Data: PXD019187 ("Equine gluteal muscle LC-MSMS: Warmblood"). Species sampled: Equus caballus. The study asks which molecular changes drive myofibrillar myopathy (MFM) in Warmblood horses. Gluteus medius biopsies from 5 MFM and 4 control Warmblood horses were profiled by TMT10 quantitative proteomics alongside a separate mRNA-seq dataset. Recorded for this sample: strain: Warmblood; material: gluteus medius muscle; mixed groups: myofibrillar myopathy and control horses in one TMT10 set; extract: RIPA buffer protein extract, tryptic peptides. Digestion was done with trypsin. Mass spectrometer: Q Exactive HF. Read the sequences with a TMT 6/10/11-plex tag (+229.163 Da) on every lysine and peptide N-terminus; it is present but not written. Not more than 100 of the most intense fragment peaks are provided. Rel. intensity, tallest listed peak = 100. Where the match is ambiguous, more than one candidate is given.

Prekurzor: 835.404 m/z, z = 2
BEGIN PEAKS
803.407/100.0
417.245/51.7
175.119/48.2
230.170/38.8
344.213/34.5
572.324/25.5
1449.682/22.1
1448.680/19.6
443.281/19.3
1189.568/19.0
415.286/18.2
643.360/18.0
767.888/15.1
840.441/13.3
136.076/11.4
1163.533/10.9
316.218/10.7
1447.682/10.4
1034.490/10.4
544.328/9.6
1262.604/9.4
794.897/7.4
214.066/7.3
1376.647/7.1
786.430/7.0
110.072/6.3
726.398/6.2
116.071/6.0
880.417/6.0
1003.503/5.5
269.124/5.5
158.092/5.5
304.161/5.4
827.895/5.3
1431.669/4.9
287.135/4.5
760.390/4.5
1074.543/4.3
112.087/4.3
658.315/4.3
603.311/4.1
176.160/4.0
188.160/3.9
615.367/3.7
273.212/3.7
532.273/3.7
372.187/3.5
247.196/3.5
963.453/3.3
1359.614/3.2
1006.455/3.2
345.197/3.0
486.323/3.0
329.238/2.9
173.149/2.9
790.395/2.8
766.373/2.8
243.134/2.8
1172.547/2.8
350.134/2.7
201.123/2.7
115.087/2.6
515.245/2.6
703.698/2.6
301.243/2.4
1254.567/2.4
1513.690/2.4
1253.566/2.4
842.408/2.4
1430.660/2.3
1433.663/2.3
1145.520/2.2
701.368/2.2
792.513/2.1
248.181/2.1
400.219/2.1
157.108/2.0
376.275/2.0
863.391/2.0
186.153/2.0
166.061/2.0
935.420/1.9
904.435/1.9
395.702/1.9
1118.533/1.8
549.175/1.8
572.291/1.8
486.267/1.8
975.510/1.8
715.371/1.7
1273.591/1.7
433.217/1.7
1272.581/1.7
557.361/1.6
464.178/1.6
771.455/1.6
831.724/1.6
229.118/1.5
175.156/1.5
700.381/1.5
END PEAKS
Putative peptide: NVEAM(ox)NYADIER, 99%
Mods: oxidation on M5; Molecular formula: C67[13C]4H113N18[15N]O25S; Monoisotopic mass: 1668.7980 Da; Intensity explained: 69%; Backbone bonds with an ion: 11 of 11; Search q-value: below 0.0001; Source protein: Dihydrolipoyllysine-residue succinyltransferase component of 2-oxoglutarate dehydrogenase complex, mitochondrial (DLST, A0A3Q2H146); Position in protein: 423-434; Taxon: Equus caballus
Annotation: 175.119 (y1 +R); 304.161 (y2 +E); 417.245 (y3 +I); 532.273 (y4 +D); 603.311 (y5 +A); 766.373 (y6 +Y); 880.417 (y7 +N); 344.213 (b1 +N); 443.281 (b2 +V); 572.324 (b3 +E); 643.360 (b4 +A); 790.395 (b5 +M(ox)); 904.435 (b6 +N); 1253.566 (b9 +YAD); 157.108 (y1-18); 158.092 (y1-17); 287.135 (y2-17); 400.219 (y3-17); 515.245 (y4-17); 863.391 (y7-17); 963.453 (y8-64); 1034.490 (y9-64); 1163.533 (y10-64); 1262.604 (y11-64); 726.398 (b5-64); 840.441 (b6-64); 1003.503 (b7-64); 1074.543 (b8-64); 1189.568 (b9-64); 316.218 (a1); 415.286 (a2); 544.328 (a3); 615.367 (a4); 803.407 (precursor-64(2+)); 350.134 (internal YAD); 464.178 (internal NYAD); 112.087 (Imm-R-17); 136.076 (Imm-Y); 230.170 (intact tag); 1254.567 (b9 isotope)